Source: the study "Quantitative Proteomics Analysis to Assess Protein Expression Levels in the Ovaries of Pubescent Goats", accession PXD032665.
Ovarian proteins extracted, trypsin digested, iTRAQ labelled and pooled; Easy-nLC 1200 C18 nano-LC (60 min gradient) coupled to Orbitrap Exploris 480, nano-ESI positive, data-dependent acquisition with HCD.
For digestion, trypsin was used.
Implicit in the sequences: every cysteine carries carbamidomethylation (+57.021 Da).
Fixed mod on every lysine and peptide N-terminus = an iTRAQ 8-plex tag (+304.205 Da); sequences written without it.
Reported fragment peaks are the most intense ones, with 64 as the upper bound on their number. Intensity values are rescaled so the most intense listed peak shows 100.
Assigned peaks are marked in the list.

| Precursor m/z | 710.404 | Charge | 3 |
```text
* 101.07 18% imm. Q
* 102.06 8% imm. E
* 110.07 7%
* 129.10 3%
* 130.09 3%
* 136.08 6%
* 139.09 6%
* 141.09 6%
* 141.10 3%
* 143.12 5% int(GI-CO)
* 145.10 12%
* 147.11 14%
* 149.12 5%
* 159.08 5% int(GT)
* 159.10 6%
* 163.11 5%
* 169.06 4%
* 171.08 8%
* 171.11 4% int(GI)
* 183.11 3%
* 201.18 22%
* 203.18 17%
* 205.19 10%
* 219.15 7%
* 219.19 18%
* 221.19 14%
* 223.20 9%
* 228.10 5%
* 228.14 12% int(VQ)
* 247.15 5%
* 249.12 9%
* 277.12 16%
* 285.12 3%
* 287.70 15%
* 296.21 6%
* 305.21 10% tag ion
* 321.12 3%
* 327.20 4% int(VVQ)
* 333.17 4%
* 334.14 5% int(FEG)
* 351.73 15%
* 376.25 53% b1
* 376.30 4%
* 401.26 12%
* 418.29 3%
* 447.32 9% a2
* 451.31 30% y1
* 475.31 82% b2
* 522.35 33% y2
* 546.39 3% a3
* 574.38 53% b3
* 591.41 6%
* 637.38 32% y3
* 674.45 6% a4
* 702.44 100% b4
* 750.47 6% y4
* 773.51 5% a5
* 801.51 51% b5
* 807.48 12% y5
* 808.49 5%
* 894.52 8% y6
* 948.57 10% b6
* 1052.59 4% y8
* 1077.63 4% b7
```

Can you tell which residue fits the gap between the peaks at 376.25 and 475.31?
Here the gap is 99.06, a match for valine (V) with its residue mass of 99.07.

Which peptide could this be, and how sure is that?
  AVVQVFEGTSGIDAK 0.99